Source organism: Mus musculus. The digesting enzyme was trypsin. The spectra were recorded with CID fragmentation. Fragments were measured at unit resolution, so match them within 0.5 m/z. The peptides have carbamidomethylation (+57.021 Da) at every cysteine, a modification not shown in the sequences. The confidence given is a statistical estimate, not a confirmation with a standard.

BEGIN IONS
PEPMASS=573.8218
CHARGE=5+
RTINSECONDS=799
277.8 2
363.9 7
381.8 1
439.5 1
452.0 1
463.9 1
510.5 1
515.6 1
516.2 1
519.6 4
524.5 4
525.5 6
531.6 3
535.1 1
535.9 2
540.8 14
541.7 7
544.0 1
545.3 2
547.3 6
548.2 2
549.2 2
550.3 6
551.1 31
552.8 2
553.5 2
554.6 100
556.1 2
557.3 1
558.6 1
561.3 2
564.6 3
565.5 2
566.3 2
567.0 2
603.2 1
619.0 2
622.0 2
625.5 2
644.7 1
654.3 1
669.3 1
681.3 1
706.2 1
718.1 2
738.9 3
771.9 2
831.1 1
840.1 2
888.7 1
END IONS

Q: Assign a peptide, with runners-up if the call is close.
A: DHEHKDDEDDS[Phospho]EEDYHHVPSHGR (90%)

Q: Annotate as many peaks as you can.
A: 545.3 = y9²⁺, 718.1 = b12-H3PO4²⁺, 554.6 = parent-H3PO4⁵⁺

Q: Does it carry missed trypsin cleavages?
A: Count: 1. Location: after K5.

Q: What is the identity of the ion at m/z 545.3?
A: At m/z 545.3 the ion is y9²⁺, which denotes the last 9 residues (YHHVPSHGR), charge 2+.

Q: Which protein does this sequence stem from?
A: Histidine-rich calcium-binding protein (Hrc, Q9WVE4), residues 366 to 388.